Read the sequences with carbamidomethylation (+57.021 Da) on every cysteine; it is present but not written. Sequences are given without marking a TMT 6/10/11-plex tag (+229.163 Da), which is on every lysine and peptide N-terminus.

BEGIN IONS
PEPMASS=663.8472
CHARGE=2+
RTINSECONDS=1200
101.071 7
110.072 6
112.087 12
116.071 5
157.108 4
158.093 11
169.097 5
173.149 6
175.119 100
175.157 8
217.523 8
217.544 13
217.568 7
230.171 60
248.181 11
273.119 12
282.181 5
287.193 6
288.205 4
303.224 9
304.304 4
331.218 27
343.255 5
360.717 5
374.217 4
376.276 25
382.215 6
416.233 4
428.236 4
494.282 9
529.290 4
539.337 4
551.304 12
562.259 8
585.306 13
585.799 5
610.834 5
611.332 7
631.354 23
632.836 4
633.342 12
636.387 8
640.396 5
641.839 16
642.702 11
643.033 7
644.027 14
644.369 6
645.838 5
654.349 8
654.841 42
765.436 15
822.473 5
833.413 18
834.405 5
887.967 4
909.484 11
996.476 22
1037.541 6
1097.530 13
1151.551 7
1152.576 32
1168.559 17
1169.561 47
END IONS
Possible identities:
#1 TYGLTGSQDR (almost certain, 99%)
Calculated monoisotopic mass: 1325.6778 Da | Error: +1.5 ppm | Backbone bonds with an ion: 7 of 9 | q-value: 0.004 | Protein match: Ubiquitin-like modifier-activating enzyme 1 (Uba1, Q5U300) | Location: 775-784 | Termini: one end was not made by the enzyme
Ions assigned: immonium Q = 101.071 | immonium R-NH3 = 112.087 | y1-H2O = 157.108 | y1-NH3 = 158.093 | y1 = 175.119 | tag ion = 230.171 | y2-NH3 = 273.119 | a1 = 303.224 | b1 = 331.218 | b2 = 494.282 | b3 = 551.304 | y5 = 562.259 | precursor-H2O++ = 654.841 | b5 = 765.436 | y8 = 833.413 | b7 = 909.484 | y9 = 996.476 | b8 = 1037.541 | b9 = 1152.576

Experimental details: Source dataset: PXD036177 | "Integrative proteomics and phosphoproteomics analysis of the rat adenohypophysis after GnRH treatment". Organism: Rattus norvegicus. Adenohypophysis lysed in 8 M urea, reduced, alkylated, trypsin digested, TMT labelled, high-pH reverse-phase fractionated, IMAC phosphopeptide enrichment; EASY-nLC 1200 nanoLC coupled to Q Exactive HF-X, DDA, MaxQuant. Enzymatic digestion was performed using trypsin. Precursors were fragmented using HCD.